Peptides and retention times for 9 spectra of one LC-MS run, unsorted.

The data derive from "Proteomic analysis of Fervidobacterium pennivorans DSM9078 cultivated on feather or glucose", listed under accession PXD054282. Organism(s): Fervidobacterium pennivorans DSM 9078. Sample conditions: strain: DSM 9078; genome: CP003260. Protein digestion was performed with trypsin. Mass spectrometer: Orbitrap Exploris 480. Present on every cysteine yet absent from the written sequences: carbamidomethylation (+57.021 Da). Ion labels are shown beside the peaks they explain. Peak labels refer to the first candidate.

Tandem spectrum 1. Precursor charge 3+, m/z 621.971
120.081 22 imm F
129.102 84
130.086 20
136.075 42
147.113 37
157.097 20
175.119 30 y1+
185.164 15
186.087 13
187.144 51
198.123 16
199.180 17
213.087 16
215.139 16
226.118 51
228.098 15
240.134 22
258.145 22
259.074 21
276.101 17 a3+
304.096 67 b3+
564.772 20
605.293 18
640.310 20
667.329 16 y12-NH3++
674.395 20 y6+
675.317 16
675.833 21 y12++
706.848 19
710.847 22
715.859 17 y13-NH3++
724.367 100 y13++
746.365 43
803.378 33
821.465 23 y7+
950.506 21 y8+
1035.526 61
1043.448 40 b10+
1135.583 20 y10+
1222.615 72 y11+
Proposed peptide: DGMIPQSGQEFSLNGKR, probability 0.99
Elution time: 60.1 minutes

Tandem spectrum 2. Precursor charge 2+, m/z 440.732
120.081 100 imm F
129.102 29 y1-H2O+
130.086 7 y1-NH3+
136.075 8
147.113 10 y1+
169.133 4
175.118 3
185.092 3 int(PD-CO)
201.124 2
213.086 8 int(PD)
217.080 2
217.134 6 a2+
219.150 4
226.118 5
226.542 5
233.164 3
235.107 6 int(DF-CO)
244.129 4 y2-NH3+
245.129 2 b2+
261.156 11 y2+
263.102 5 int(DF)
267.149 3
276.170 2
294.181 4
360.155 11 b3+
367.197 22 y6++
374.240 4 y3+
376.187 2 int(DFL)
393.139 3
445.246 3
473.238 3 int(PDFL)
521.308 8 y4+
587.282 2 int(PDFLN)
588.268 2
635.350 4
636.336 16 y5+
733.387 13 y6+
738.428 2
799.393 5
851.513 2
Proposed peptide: FPDFLNK, probability 0.99
Elution time: 66.6 minutes

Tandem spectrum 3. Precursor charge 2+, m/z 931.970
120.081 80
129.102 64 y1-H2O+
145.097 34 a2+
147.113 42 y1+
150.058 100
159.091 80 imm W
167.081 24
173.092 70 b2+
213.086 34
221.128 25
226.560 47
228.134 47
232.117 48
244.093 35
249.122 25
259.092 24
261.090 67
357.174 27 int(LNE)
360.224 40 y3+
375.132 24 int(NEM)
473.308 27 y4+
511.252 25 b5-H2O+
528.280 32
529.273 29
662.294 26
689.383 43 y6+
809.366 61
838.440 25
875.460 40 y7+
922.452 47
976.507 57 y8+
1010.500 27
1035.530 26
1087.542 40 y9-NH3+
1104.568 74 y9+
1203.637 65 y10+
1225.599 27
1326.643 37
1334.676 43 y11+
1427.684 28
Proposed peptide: TALNEMVQTWSEINVK, probability 0.99
Probably co-isolated: FTWTTNTFNIEQFGR, charge 2, m/z 931.44; its peaks: b2+ at 249.122 | y8+ at 1010.500 | y10+ at 1225.599 | y11+ at 1326.643 | y12+ at 1427.684
Elution time: 92.1 minutes

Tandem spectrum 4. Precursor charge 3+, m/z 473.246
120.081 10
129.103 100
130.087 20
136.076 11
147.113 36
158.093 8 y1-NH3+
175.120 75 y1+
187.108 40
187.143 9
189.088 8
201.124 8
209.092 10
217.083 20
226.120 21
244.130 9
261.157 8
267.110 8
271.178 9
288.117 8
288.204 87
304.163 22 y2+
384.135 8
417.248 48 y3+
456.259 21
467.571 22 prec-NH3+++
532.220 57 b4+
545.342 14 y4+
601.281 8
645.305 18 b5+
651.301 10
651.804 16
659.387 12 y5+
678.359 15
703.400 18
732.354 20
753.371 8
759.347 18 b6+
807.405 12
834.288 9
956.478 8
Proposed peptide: MREDINNKLER, probability 0.99
Elution time: 19.5 minutes

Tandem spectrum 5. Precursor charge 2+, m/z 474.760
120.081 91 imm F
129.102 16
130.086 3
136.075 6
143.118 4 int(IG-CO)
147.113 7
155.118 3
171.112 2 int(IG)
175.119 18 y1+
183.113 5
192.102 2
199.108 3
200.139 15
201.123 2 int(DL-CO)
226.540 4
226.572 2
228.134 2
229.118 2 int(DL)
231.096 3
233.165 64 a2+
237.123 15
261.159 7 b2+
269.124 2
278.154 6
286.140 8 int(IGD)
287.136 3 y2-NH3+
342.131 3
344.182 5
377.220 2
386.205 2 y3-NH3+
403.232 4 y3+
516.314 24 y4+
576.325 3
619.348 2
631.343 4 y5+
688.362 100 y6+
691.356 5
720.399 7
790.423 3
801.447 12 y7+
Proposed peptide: FIGDLVER, probability 0.99
Elution time: 57.2 minutes

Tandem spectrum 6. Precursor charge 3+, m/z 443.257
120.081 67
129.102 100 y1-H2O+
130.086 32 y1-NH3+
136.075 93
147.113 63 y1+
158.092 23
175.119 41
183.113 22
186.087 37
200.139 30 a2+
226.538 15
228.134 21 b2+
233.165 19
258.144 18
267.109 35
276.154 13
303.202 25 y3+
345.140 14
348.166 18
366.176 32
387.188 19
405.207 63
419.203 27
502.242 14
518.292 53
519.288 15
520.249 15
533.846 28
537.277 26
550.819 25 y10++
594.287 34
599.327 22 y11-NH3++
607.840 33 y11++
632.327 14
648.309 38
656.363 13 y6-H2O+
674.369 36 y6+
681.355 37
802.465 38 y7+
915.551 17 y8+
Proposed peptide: LNANIKEIEGVK, probability 0.99
Elution time: 40.6 minutes

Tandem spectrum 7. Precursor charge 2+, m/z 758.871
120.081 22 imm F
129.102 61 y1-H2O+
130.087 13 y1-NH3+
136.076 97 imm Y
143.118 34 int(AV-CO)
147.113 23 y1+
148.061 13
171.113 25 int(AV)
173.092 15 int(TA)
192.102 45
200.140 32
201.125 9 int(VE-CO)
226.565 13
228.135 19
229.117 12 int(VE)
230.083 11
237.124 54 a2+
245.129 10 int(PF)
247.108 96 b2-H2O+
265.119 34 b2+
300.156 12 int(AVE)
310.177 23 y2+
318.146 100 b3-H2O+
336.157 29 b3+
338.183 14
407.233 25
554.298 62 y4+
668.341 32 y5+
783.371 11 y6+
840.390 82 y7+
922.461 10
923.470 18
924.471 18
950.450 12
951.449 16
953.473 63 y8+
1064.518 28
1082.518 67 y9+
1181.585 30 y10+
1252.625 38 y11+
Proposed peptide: YTAVELGDNPFYK, probability 0.99
Elution time: 72.6 minutes

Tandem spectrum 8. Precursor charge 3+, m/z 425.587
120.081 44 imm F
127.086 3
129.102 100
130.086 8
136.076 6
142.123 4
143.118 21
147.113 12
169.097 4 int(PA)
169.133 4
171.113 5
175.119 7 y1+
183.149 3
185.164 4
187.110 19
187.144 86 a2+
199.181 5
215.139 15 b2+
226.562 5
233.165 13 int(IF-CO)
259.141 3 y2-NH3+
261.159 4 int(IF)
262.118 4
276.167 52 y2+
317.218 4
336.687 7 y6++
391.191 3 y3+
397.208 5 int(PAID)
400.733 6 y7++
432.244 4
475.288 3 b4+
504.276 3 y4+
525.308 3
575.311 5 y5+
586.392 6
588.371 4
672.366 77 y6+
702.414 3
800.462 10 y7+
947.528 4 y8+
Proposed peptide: TLIFKPAIDTR, probability 0.99
Elution time: 52.3 minutes

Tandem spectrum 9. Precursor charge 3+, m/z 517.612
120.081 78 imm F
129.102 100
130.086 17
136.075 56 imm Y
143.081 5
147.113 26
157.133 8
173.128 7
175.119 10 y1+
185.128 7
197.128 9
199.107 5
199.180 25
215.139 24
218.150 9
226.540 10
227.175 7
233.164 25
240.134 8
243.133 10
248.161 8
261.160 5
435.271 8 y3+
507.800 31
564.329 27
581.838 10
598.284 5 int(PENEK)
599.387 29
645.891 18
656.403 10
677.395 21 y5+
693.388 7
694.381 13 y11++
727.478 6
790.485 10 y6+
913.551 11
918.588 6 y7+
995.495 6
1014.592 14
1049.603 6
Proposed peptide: YPENEKIIEFIR, probability 0.99
Elution time: 64.2 minutes